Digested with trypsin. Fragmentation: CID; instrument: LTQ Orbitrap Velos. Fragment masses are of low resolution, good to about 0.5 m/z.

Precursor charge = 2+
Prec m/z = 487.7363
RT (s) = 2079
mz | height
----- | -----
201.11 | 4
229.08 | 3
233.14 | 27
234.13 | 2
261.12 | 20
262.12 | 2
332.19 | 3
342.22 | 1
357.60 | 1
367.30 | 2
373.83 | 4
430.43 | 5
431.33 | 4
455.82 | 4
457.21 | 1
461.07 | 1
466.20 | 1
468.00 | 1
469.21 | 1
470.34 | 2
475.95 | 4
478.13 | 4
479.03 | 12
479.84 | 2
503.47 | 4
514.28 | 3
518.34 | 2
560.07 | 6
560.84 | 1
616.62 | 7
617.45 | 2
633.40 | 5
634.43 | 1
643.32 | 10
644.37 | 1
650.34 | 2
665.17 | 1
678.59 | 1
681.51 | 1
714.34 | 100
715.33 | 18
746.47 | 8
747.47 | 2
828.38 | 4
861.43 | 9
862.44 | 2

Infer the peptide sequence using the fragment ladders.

The precursor ion at m/z 487.7363 carries charge 2+, so its neutral mass is 973.458 Da.

y ladder, starting at 19.018 for water plus a proton, read from the C-terminus:
y 514.28: +495.26 = residues left unassigned
y 643.32: +129.04 = E
y 714.34: +71.02 = A
y 861.43: +147.09 = F
Whole peptide (MH+) minus the last y ion: 113.04 = L/I

b-ion series, N-terminus onward, starting at 1.007 (a proton):
b2 261.12: +260.11 = possibly E + M, or F + L/I, or L/I + M(+15.99), or P + Y
b3 332.19: +71.07 = A
b 828.38: +496.19 = residues left unassigned
Beyond the last b ion, up to the whole peptide (MH+, less water): 128.07 = K/Q

Joining the ladders at b 828.38 and y 514.28: 367.19 = residues left unassigned

Partial sequence: LFAE{367.19}(K/Q). L stands for leucine or isoleucine, which have the same mass.

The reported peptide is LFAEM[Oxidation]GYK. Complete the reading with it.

- M[Oxidation]GY: calculated 367.120, observed 367.19
Its calculated mass is 973.458 Da, and the precursor gives 973.458.

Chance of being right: 99%
Annotated peaks:
233.14: a2+
261.12: b2+
332.19: b3+
479.03: precursor-H2O++
514.28: y4+
643.32: y5+
644.37: y5+ iso1
714.34: y6+
715.33: y6+ iso1
828.38: b7+
861.43: y7+
862.44: y7+ iso1